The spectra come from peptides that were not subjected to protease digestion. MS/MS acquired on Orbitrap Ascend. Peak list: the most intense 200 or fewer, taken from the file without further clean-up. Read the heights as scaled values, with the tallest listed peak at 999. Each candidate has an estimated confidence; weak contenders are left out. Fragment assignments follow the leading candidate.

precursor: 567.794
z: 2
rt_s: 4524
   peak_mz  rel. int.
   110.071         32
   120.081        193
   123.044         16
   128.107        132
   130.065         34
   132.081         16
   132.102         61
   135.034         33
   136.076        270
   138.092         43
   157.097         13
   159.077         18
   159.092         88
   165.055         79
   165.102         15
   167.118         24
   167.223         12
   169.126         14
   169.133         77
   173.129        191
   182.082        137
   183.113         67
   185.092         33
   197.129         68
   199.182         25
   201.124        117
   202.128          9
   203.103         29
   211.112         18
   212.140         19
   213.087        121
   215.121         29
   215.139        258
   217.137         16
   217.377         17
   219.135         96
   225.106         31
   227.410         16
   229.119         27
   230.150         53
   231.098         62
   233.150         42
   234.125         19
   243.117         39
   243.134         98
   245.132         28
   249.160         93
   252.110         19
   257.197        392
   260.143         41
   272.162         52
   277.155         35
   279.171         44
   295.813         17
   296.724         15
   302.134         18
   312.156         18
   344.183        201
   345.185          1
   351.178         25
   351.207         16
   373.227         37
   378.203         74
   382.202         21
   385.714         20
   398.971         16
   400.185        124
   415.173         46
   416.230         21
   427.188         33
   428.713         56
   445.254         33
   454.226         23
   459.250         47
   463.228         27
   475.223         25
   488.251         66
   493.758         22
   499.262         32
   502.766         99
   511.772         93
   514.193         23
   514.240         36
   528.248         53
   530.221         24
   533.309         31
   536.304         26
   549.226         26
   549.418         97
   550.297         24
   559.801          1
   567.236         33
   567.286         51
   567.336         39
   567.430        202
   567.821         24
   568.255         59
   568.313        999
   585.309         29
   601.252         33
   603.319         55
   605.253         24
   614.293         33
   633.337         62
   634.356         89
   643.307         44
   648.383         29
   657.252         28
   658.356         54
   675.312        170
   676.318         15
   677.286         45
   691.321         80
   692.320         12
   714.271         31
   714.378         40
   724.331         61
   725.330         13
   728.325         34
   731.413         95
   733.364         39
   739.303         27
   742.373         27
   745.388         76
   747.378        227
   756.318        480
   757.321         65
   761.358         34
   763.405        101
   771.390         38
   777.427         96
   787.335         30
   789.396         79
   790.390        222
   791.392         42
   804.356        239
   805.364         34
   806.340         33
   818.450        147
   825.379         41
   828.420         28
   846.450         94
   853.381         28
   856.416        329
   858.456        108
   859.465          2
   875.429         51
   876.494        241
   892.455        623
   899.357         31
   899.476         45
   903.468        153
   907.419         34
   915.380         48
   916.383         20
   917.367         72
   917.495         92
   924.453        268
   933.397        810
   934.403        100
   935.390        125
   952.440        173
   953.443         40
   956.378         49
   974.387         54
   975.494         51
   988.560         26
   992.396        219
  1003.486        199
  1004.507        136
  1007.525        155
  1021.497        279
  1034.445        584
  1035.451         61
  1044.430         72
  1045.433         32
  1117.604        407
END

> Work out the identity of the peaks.
mz,ion
132.10,y1
279.17,y2
648.38,y5
777.43,y6
892.46,y7
1021.50,y8
243.13,b2
643.31,b5
742.37,b6
856.42,b7
428.71,b7^2
1003.49,b8
875.43,y7-NH3
215.14,a2
714.38,a6
828.42,a7
975.49,a8
120.08,F immonium

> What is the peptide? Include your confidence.
LEDERVNFI
Estimated confidence: very strong
Further peaks fit a co-eluting peptide: KMLETKWSL [z=2] - y2 219.14, b2 260.14, b3 373.23, y4 533.31, b5 603.32, y5 634.36, b6 731.41, y6 763.41, b7 917.50, y8 1007.53